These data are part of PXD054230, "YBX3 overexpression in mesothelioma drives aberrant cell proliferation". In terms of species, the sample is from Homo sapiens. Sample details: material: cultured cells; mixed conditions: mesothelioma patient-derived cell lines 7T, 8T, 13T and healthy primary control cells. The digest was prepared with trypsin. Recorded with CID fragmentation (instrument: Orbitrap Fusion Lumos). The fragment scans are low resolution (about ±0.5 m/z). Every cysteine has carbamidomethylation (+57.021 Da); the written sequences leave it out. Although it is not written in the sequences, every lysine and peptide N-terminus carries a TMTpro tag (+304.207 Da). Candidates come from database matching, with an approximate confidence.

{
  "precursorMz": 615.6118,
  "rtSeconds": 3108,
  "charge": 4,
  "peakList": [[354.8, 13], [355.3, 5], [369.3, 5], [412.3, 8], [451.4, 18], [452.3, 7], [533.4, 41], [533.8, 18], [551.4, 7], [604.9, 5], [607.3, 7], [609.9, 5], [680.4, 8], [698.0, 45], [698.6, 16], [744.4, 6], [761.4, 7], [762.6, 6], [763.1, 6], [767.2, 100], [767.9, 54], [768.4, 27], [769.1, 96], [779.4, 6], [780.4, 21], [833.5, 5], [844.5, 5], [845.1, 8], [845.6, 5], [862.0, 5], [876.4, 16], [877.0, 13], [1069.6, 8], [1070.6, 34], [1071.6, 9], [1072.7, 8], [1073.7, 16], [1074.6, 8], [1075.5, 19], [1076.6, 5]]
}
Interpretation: KGPSTVTDLEDTKR, 99%
Molecular formula: C88[13C]21H186N22[15N]6O34; Mass error: -1.3 ppm; Intensity explained: 21%; Cleavages seen: 6 of 13; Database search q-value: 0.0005; Source protein: AP-2 complex subunit alpha-2 (AP2A2, O94973); Location: 619-632; Taxon: Homo sapiens; Measured neutral mass: 2458.418 Da; Stretches of unproven order: P3-D8, L9-E10, K13-R14
Peak assignments: 354.8 y3++, 369.3 b1++, 412.3 y4++, 533.4 y6++, 607.3 y2, 698.0 b8++, 833.5 y12++, 862.0 y13++, 876.4 b11++